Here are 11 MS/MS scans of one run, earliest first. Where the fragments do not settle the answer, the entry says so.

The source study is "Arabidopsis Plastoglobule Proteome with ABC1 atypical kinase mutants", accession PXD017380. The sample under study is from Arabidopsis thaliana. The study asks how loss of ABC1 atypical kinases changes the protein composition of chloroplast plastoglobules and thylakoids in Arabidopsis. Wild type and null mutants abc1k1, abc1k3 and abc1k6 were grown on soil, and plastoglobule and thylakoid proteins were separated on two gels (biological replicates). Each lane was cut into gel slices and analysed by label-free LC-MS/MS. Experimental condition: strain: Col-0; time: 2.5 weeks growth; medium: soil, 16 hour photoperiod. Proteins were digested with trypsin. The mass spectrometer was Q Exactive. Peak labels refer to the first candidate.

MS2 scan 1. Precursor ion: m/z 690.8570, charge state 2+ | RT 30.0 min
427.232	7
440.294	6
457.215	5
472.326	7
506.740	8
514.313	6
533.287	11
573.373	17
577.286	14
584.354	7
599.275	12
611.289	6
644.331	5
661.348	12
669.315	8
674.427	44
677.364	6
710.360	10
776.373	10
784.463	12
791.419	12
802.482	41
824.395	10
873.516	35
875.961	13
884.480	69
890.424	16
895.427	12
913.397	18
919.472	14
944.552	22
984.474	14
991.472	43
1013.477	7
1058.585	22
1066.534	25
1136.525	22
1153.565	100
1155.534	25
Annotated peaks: 514.31 y4, 577.29 y9^2+, 677.36 y5, 791.42 y6, 919.47 y7, 1066.53 y8, 1136.53 y9-NH3, 1153.57 y9
ID: NLSFQNYRPNK [99%]

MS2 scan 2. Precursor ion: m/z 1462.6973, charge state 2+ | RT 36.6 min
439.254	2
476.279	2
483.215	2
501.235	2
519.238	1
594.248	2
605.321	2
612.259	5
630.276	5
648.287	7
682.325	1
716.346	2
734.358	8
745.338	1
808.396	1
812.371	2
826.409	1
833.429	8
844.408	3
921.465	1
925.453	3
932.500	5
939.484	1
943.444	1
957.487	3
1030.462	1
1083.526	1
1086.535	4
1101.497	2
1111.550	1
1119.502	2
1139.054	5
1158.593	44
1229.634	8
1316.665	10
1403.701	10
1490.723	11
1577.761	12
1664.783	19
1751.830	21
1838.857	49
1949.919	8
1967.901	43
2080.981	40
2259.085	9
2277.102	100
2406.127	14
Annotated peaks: 439.25 internal EPVL, 476.28 y4, 501.24 b5-H2O, 519.24 b5, 605.32 y5, 630.28 b6-H2O, 648.29 b6, 716.35 y6-H2O, 734.36 y6, 745.34 b7, 826.41 b8-H2O, 833.43 y7, 844.41 b8, 932.50 y8, 939.48 b9-H2O, 957.49 b9, 1086.54 b10, 1139.05 y22^2+, 1158.59 y10, 1229.63 y11, 1316.67 y12, 1403.70 y13, 1490.72 y14, 1577.76 y15, 1664.78 y16, 1751.83 y17, 1838.86 y18, 1949.92 y19-H2O, 1967.90 y19, 2080.98 y20, 2259.09 y22-H2O, 2277.10 y22, 2406.13 y23
ID: STTTQEPVLESSSSSSSAPEVVEEEISK [99%]

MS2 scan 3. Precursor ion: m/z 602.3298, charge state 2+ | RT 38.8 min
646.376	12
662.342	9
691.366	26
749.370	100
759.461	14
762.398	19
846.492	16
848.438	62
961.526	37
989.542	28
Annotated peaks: 662.34 y6, 749.37 y7, 848.44 y8, 961.53 y9
ID: ELLVSEGESIK [90%]

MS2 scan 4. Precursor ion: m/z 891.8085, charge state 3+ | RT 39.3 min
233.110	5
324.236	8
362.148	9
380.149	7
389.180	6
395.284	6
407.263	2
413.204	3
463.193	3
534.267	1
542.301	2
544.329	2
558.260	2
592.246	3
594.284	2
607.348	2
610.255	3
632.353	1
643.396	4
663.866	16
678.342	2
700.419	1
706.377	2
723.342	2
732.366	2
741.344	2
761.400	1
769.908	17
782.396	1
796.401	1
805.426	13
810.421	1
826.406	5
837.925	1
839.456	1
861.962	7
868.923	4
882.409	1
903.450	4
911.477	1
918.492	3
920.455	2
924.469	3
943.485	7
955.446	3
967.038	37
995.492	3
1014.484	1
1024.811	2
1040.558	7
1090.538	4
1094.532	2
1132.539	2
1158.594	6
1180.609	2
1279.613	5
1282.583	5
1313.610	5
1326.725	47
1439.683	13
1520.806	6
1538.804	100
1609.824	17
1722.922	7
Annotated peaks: 380.15 b3, 407.26 y3, 544.33 y4, 594.28 b5, 607.35 internal PILAPD, 643.40 y5, 663.87 y11^2+, 723.34 b6-H2O, 741.34 b6, 761.40 y13-NH3^2+, 769.91 y13^2+, 796.40 y14-H2O^2+, 805.43 y14^2+, 861.96 y15^2+, 918.49 y16^2+, 967.04 y17^2+, 1040.56 y18^2+, 1326.73 y11, 1520.81 y13-H2O, 1538.80 y13, 1609.82 y14, 1722.92 y15
ID: YSEITFPILAPDPATNK[Carbamidomethyl]DVHFLK [60%]; else YSEITFPILAPDPATNKD[Carbamidomethyl]VHFLK [5%]; else other [35%]
The site of the modification is ambiguous.

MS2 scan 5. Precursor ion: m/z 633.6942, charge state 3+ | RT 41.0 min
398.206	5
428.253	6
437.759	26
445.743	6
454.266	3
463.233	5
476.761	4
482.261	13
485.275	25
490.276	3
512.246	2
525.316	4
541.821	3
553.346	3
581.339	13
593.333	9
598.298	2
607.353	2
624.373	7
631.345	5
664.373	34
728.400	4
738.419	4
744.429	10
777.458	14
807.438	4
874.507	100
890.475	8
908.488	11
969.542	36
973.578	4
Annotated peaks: 398.21 internal SNPV, 428.25 b4, 437.76 y8^2+, 482.26 internal PIAAE, 581.34 y11^2+, 593.33 y5, 607.35 b6-NH3, 624.37 b6, 664.37 y6, 738.42 b7, 777.46 y7, 807.44 b8-H2O, 874.51 y8, 908.49 b9-H2O, 973.58 y9
ID: LISNPVNSTVPIAAEVFK [90%]

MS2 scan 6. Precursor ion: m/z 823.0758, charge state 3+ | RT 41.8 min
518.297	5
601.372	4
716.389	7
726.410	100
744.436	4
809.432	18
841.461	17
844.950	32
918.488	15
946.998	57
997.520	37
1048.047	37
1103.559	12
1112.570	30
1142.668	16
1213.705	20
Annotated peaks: 518.30 y5, 716.39 y13^2+, 809.43 y14^2+, 844.95 y15^2+, 918.49 y16^2+, 947.00 y17^2+, 997.52 y18^2+, 1048.05 y19^2+, 1103.56 y20-H2O^2+, 1112.57 y20^2+, 1142.67 y11, 1213.71 y12
ID: DQETTGFAWW[Dioxidation]AGNARLINLSGK [80%]; else DQETTGFAW[Dioxidation]WAGNARLINLSGK [10%]
The site of the modification is ambiguous.

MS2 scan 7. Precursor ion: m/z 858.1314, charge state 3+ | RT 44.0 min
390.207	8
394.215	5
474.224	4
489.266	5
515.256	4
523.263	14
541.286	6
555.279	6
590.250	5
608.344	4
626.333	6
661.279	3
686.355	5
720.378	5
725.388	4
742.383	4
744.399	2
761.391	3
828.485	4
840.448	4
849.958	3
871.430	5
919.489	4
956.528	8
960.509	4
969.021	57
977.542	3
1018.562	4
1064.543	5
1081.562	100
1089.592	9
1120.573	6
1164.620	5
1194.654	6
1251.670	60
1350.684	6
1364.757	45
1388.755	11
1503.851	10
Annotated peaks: 390.21 internal FEL, 394.22 b3, 474.22 internal PTSTS, 523.26 b4, 541.29 y9^2+, 626.33 y11^2+, 686.36 y5, 871.43 y7, 960.51 y18-NH3^2+, 969.02 y18^2+, 1064.54 y9-NH3, 1081.56 y9, 1194.65 y10, 1251.67 y11, 1364.76 y12
ID: FVFELPTSTSVLGLPIGQHISC[Carbamidomethyl]R[Methyl] [35%]; else other [65%]

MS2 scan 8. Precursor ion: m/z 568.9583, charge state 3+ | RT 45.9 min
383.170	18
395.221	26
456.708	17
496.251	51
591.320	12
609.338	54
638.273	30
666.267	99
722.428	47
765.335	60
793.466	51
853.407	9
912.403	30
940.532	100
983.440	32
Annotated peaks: 383.17 b7^2+, 456.71 b8^2+, 496.25 y4, 591.32 y5-H2O, 609.34 y5, 638.27 a6, 666.27 b6, 722.43 y6, 765.34 b7, 793.47 y7, 912.40 b8, 940.53 y8, 983.44 b9
ID: HN[Ammonia-loss]GPNYVFALLTGYR [20%]; else HNGPN[Ammonia-loss]YVFALLTGYR [20%]; else other [60%]
The site of the modification is ambiguous.

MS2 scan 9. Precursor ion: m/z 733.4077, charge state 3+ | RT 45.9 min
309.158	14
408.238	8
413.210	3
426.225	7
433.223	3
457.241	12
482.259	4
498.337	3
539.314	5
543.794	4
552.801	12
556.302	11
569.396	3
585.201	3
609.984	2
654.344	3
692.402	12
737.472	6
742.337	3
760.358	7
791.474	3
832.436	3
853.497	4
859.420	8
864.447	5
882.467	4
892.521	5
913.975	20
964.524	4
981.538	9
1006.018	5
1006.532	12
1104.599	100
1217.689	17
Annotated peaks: 457.24 b4, 543.79 y10-H2O^2+, 552.80 y10^2+, 556.30 b5, 692.40 y6, 791.47 y7, 864.45 b8-H2O, 882.47 b8, 892.52 y8, 981.54 b9, 1104.60 y10, 1217.69 y11
ID: VDIEVPQTVLPDTVFEAVVK [90%]

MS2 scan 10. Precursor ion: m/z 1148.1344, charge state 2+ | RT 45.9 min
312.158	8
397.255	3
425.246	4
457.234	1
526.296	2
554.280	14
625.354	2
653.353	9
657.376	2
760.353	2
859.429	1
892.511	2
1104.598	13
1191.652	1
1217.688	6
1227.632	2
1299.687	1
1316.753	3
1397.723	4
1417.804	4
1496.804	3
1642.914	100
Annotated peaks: 312.16 b3, 425.25 b4, 457.23 internal VDIE, 554.28 b5, 625.35 a6, 653.35 b6, 892.51 y8, 1104.60 y10, 1191.65 b11, 1217.69 y11, 1316.75 y12, 1417.80 y13, 1642.91 y15
ID: PVDIEVPQTVLPDTVFEAVVK [90%]

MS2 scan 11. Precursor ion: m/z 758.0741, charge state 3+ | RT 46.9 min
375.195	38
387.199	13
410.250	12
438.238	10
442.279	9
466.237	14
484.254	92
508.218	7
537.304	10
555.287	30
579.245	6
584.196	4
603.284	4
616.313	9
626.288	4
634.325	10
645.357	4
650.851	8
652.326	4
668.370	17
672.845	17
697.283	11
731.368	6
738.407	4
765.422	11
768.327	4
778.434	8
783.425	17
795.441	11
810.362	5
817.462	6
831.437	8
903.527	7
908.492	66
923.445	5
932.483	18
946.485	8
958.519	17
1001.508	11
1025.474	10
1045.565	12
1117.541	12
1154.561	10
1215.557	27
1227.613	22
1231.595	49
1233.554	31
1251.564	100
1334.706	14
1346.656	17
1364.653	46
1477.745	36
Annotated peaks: 387.20 y3, 438.24 b5-NH3, 466.24 y4-H2O, 484.25 y4, 555.29 y5, 584.20 internal PE[Cation:Al]GFE, 626.29 y11^2+, 668.37 y6, 697.28 internal PE[Cation:Al]GFEL, 778.43 b9-NH3, 1001.51 y9, 1233.55 y11-H2O, 1251.56 y11, 1346.66 y12-H2O, 1364.65 y12, 1477.75 y13
ID: GALNVGAVLILPEGFELAPPDR with an aluminium ion in place of three protons (+23.958 Da) (unlocalised) [40%]; else other [60%]